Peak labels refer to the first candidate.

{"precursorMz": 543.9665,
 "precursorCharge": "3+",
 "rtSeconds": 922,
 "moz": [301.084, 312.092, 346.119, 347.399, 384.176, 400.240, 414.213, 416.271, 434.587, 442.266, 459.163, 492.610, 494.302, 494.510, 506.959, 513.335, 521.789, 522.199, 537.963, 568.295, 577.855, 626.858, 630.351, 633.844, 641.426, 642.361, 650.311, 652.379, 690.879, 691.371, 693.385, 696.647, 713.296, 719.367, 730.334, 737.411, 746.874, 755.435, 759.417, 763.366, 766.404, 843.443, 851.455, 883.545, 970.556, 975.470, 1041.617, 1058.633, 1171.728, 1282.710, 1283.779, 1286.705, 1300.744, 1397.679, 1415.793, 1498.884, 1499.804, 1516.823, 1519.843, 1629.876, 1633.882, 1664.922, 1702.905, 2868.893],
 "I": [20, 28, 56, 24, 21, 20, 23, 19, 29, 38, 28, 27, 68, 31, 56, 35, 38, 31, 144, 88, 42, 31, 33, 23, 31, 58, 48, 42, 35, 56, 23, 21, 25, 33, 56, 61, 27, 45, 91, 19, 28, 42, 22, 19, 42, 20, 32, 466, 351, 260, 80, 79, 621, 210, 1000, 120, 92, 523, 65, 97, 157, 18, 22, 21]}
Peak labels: y8(2+) = 494.302 | y9 +A = 1058.633 | y10 +L = 1171.728 | y11 +E = 1300.744 | y12 +D = 1415.793 | y13 +T = 1516.823 | b4 = 459.163 | b7 +LAS = 730.334 | y5-17 = 642.361 | y6-17 = 755.435 | y7-17 = 883.545 | y7-17(2+) = 442.266 | y8-17 = 970.556 | y9-17 = 1041.617 | y10-17(2+) = 577.855 | y13-17 = 1499.804 | prec-18(3+) = 537.963 | prec = 1629.876 | int TDE = 346.119 | int SRR = 400.240
Peptide call: [+42.0106]-ATDELASKLSRRLQ
P(correct): 99%
Molecular formula: C68H120N22O24 | Calculated mass: 1628.8846 Da | Explained intensity: 63% | From protein: EF-hand domain-containing protein D2 (Efhd2, Q9D8Y0) | Protein's organism: Mus musculus

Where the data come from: In terms of species, the sample is from Mus musculus. Data were acquired on peptides that had not been treated with a protease. The spectra were recorded on timsTOF Pro.